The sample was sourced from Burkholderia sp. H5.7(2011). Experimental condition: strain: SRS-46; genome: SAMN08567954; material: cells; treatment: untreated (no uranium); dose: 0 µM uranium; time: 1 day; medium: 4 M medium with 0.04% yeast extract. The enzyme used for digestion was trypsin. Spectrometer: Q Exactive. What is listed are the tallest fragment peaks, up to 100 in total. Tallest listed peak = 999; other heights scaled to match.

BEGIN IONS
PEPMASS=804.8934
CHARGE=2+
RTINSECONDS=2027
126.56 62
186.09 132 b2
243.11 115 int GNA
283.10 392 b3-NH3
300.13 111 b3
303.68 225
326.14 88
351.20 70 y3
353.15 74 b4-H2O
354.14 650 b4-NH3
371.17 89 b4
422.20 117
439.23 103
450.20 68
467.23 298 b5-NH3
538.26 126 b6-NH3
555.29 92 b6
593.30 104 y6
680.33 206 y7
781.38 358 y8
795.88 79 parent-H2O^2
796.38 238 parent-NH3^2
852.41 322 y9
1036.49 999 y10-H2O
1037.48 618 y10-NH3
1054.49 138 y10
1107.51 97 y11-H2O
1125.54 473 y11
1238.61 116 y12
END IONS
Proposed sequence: QGNALAW[Oxidation]ATSGGQGFK
Chance of being right: 90%
PTMs: oxidation on W7
Chemical formula: C70H105N21O23
Mass error: +1.9 ppm
Explained intensity: 90%
Bond coverage: 10 of 15
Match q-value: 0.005
Observed mass: 1607.772 Da
Residues whose order the peaks leave open: Q1-G2, G11-Q13, G14-K16